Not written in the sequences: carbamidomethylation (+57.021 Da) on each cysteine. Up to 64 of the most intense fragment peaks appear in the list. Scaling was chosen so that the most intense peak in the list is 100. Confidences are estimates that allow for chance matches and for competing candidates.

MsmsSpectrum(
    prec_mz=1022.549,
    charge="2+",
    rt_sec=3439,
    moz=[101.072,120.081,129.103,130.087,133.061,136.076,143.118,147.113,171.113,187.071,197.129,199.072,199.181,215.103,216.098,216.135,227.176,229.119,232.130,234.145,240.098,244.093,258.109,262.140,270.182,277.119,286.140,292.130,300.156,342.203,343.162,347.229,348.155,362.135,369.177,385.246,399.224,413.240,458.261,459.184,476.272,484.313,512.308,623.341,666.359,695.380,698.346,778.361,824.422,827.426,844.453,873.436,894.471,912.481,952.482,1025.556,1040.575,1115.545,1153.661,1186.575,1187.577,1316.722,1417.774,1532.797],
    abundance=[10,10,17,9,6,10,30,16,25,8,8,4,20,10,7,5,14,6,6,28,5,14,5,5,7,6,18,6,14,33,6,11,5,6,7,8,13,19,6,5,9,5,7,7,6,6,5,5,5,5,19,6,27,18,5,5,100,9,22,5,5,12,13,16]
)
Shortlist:
1. LLDAVDTYIPVPTRDLDK (0.99)
Calculated monoisotopic mass: 2043.0888 Da | Backbone bonds with an ion: 11 of 17 | Precursor neutral mass: 2043.083 Da
What each peak is: 129.103 [y_1-H2O] | 130.087 [y_1-NH3] | 136.076 [immonium Y] | 143.118 [int(AV-CO)] | 147.113 [y_1] | 171.113 [int(AV)] | 187.071 [int(DA)] | 197.129 [int(PV)] | 199.181 [a_2] | 215.103 [int(VD)] | 227.176 [b_2] | 229.119 [int(LD)] | 262.140 [y_2] | 286.140 [int(DAV)] | 300.156 [int(LDA)] | 342.203 [b_3] | 385.246 [a_4] | 399.224 [int(LDAV)] | 413.240 [b_4] | 484.313 [a_5] | 512.308 [b_5] | 666.359 [int(PVPTRD)] | 698.346 [int(PTRDLD)] | 827.426 [y_7-NH3] | 844.453 [y_7] | 873.436 [b_8-H2O] | 1040.575 [y_9] | 1153.661 [y_10] | 1316.722 [y_11] | 1417.774 [y_12] | 1532.797 [y_13]

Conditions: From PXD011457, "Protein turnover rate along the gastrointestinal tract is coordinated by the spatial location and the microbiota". Sample: Mus musculus. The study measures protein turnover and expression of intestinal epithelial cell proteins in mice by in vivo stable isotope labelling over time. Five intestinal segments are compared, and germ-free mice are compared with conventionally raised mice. The proteins had been digested by trypsin. Acquired with HCD fragmentation.